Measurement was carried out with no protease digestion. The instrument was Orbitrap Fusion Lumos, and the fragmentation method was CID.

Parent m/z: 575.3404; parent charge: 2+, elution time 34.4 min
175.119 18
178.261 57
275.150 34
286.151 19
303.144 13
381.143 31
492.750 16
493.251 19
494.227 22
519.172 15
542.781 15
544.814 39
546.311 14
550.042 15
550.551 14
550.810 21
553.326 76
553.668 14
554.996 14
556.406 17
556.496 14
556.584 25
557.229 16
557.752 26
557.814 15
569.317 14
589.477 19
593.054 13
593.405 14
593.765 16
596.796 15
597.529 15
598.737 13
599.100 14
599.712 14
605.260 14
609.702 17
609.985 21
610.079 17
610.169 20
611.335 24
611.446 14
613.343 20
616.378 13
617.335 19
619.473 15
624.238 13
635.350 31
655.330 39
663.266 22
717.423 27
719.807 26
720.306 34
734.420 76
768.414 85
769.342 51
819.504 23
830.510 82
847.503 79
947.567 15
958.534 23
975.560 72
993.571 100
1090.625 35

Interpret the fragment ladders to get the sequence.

Precursor: m/z 575.3404; charge: 2+; neutral mass: 1148.666 Da.

With water plus a proton (19.018) as the starting point, the y ladder from the C-terminus reads:
y1 175.119: +156.101 = R
y(n) 616.378: +441.259 = a gap that this step does not resolve
y(n) 717.423: +101.045 = T
y(n) 830.510: +113.087 = L/I
y(n) 993.571: +163.061 = Y
The gap from the last y ion to the whole peptide (MH+) is 156.10, which corresponds to R

The b series goes from the N-terminus, and its starting value is a proton (1.007):
b(n) 635.350: +634.343 = a gap that this step does not resolve
b(n) 734.420: +99.070 = V
b(n) 847.503: +113.083 = L/I
b(n) 975.560: +128.057 = Q
Remaining mass between the last b ion and MH+ - H2O: 156.10 = R

Given the precursor mass, the b ion at 635.350 and the y ion at 616.378 break bonds that are 101.05 apart: T

Peptide matched to the spectrum: RYITTVIQR, computed mass 1148.667 Da. The ladders do not distinguish L from I.

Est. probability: 99%
Assignments:
y1 175.119
y2-NH3 286.151
b2-NH3 303.144
y5 616.378
b5-H2O 617.335
b5 635.350
y6 717.423
b6 734.420
a7 819.504
y7 830.510
b7 847.503
a8 947.567
b8-NH3 958.534
b8 975.560
y8 993.571